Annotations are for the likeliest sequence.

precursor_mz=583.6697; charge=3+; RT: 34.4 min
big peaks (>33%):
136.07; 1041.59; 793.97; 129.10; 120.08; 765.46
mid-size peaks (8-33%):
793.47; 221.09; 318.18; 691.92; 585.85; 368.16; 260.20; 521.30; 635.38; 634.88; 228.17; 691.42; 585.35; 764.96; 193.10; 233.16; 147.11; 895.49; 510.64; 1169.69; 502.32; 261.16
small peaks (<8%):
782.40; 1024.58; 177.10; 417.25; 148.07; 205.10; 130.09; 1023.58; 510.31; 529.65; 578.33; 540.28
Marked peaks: 136.07: Imm-Y | 1041.59: y9 | 793.97: y14^2+i | 129.10: y1-18 | 120.08: Imm-F | 793.47: y14^2 | 221.09: b2 | 318.18: internal-GFI | 691.92: y12^2+i | 585.85: y10^2+i | 368.16: b3 | 260.20: y2 | 521.30: y9^2 | 635.38: y11^2+i | 634.88: y11^2 | 228.17: internal-VK | 691.42: y12^2 | 585.35: y10^2 | 764.96: y13^2 | 193.10: a2 | 233.16: internal-FI-28 | 147.11: y1 | 510.64: y13^3+i | 1169.69: y10 | 502.32: y4 | 261.16: internal-FI | 1024.58: y9-18+i | 177.10: internal-GF-28 | 417.25: internal-GFIV | 205.10: internal-GF | 130.09: y1-17 | 1023.58: y9-18 | 510.31: y13^3 | 540.28: internal-PEANK
Putative peptide: YGFIVKPEANKLEIK
Match confidence: confident
Mass error: +0.0 ppm
Share of listed intensity explained: 91%
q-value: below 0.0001
Protein match: Large ribosomal subunit protein uL23 (rplW, A0A2A6ED28)

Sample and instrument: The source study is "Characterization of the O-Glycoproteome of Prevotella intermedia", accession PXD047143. Derived from Prevotella intermedia ATCC 25611 = DSM 20706. Sample details: strain: ATCC 25611. Proteolysis was carried out with trypsin. Instrument of acquisition: Orbitrap Fusion Lumos.